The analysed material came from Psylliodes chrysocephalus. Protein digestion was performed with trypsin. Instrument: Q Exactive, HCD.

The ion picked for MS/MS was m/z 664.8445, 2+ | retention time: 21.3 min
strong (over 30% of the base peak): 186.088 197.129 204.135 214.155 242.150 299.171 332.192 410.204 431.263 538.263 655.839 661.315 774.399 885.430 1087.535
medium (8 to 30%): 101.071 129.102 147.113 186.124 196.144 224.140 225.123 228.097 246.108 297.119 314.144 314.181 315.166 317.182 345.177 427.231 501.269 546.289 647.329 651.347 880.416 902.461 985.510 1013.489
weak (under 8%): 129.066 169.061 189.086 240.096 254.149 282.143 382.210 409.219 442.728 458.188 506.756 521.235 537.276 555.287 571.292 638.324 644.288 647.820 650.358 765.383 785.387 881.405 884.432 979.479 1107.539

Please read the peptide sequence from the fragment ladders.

A precursor at m/z 664.8445 with charge 2+ means a neutral mass of 1327.674 Da.

For the y series, read from the C-terminus and start from water plus a proton (19.018):
y1 147.113: +128.095 = K
y2 204.135: +57.022 = G
y3 332.192: +128.057 = Q
y4 431.263: +99.071 = V
y5 546.289: +115.026 = D
y6 661.315: +115.026 = maybe D
y7 774.399: +113.084 = L/I
y8 902.461: +128.062 = Q
y10 1087.535: +185.074 = a gap consistent with A + N, or G + Q
From: last y ion; to: whole peptide (MH+); difference: 241.15 = a gap consistent with L/I + Q

b series | from N-terminus | start H+ (1.007):
b2 242.150: +241.143 = a gap consistent with L/I + Q
b3 299.171: +57.021 = G
b4 427.231: +128.060 = Q
b5 555.287: +128.056 = Q

Sequence with mass gaps: [gap 241.143]GQQL[gap 115.026]DVQGK. I and L are not distinguished.

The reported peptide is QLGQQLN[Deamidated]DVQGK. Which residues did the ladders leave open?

QL accounts for the 241.143 gap (calc. 241.143).
N[Deamidated] accounts for the 115.026 gap (calc. 115.027).
Peptide mass: 1327.673 Da (calculated).

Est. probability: 0.99
Assignments: {"147.113": "y1", "204.135": "y2", "332.192": "y3", "431.263": "y4", "546.289": "y5", "661.315": "y6", "774.399": "y7", "902.461": "y8", "1087.535": "y10", "242.150": "b2", "299.171": "b3", "427.231": "b4", "555.287": "b5", "129.102": "y1-18", "186.124": "y2-18", "314.181": "y3-18", "315.166": "y3-17", "644.288": "y6-17", "885.430": "y8-17", "442.728": "y8-18^2", "1013.489": "y9-17", "506.756": "y9-18^2", "224.140": "b2-18", "225.123": "b2-17", "282.143": "b3-17", "409.219": "b4-18", "410.204": "b4-17", "537.276": "b5-18", "538.263": "b5-17", "650.358": "b6-18", "651.347": "b6-17", "765.383": "b7-18", "880.416": "b8-18", "881.405": "b8-17", "979.479": "b9-18", "1107.539": "b10-18", "101.071": "a1", "214.155": "a2", "655.839": "prec-18^2", "186.088": "GQ internal", "314.144": "GQQ internal", "458.188": "N[Deamidated]DVQ internal"}